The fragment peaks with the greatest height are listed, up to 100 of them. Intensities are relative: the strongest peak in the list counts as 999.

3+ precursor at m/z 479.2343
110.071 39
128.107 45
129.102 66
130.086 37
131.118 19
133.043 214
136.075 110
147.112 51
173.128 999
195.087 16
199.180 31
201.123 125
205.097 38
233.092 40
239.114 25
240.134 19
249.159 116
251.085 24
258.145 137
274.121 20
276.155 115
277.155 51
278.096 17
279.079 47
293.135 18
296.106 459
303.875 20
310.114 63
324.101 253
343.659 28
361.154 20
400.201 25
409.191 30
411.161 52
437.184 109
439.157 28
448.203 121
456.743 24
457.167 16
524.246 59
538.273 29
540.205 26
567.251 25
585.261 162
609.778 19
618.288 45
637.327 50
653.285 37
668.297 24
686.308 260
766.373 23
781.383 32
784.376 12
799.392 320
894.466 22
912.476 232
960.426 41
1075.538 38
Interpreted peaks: 147.112 is y1 +K, 276.155 is y2 +E, 448.203 is y4 +GD, 585.261 is y5 +H, 293.135 is y5^2, 686.308 is y6 +T, 343.659 is y6^2, 799.392 is y7 +I, 400.201 is y7^2, 912.476 is y8 +I, 456.743 is y8^2, 1075.538 is y9 +Y, 538.273 is y9^2, 618.288 is y10^2 +C[Carbamidomethyl], 201.123 is b2 +SL, 361.154 is b3 +C[Carbamidomethyl], 129.102 is y1-H2O, 130.086 is y1-NH3, 258.145 is y2-H2O, 567.251 is y5-H2O, 668.297 is y6-H2O, 781.383 is y7-H2O, 894.466 is y8-H2O, 609.778 is y10-NH3^2, 173.128 is a2, 195.087 is int(HG), 239.114 is int(TH), 249.159 is int(YI-CO), 274.121 is int(LC[Carbamidomethyl]), 277.155 is int(YI), 296.106 is int(C[Carbamidomethyl]Y-CO), 310.114 is int(HGD), 324.101 is int(C[Carbamidomethyl]Y), 411.161 is int(THGD), 437.184 is int(LC[Carbamidomethyl]Y), 439.157 is int(HGDE), 110.071 is Imm-H, 133.043 is Imm-C(cam), 136.075 is Imm-Y
Best candidate: SLC[Carbamidomethyl]YIITHGDEK (0.99)
Formula: C62H98N16O21S
Theoretical neutral mass: 1434.6813 Da
Error: -0.2 ppm
Intensity explained: 88%
Backbone bonds with an ion: 9 of 11
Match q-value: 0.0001
Observed mass: 1434.681 Da
Residues the ladder does not order: S1-L2, G9-D10

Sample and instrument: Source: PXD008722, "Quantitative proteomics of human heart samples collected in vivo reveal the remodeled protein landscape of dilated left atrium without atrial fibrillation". Organism of origin: Homo sapiens. Conditions of this sample: material: right atrium biopsy; clinical group: mitral valve regurgitation; fraction: 12. Digestion: trypsin. Acquired on Q Exactive with HCD.